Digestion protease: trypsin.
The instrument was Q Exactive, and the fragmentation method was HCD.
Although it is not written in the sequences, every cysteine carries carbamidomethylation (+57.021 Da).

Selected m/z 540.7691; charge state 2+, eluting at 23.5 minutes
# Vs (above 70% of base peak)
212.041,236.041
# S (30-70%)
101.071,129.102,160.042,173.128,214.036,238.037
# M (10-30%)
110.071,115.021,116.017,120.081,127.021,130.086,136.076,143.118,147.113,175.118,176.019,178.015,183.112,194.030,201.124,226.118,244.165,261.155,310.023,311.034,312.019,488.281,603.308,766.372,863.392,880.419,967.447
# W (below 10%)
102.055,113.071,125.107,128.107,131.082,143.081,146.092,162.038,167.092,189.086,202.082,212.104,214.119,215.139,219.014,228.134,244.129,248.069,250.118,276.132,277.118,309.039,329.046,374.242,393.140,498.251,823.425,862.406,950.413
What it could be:
1. LSNYDNLNK	99%
Modified residues: none
Cleavages seen: 8 of 8
Annotated peaks: 129.10 -> y1-H2O | 130.09 -> y1-NH3 | 136.08 -> Y immonium | 147.11 -> y1 | 173.13 -> a2 | 183.11 -> b2-H2O | 201.12 -> b2 | 244.13 -> y2-NH3 | 261.16 -> y2 | 374.24 -> y3 | 393.14 -> int NYD | 488.28 -> y4 | 603.31 -> y5 | 766.37 -> y6 | 862.41 -> y7-H2O | 863.39 -> y7-NH3 | 880.42 -> y7 | 950.41 -> y8-NH3 | 967.45 -> y8